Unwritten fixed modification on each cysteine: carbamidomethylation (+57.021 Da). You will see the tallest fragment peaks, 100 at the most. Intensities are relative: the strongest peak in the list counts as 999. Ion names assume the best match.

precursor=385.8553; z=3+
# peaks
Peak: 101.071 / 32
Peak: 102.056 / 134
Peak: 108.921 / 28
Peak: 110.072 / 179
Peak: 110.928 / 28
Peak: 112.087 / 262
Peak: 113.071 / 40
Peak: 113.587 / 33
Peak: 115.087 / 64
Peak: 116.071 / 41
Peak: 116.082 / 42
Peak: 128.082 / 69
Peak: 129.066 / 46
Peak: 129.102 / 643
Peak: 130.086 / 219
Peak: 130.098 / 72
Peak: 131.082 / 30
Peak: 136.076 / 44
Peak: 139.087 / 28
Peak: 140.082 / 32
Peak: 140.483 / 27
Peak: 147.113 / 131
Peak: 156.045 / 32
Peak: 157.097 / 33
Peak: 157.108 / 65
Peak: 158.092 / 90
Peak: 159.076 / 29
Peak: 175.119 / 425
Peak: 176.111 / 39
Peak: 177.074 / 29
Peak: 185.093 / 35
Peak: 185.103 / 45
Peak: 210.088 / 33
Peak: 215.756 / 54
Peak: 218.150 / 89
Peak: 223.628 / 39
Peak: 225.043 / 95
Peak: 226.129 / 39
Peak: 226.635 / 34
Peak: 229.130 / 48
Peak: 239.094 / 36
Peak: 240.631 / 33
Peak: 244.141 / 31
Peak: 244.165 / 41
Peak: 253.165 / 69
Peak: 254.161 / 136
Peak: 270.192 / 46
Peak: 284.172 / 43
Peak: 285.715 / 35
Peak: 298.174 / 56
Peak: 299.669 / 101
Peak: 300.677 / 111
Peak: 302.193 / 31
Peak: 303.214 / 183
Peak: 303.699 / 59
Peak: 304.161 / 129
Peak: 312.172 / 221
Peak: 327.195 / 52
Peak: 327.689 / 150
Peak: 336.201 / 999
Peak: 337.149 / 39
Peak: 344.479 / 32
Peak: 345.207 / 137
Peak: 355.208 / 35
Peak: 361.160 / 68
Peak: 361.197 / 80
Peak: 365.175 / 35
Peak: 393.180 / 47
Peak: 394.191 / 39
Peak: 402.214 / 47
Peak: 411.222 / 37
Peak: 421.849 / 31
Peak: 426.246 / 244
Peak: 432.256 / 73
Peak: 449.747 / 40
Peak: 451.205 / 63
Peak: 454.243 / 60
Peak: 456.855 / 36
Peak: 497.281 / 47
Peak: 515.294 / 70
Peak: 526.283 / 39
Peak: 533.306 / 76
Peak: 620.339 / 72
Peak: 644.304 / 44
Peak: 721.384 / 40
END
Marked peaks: no ion series assigned
Putative peptide: unidentified
Neutral mass: 1154.544 Da

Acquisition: Organism(s): Homo sapiens. Recorded for this sample: material: cultured cells (cell line). Spectra were acquired on Q Exactive HF.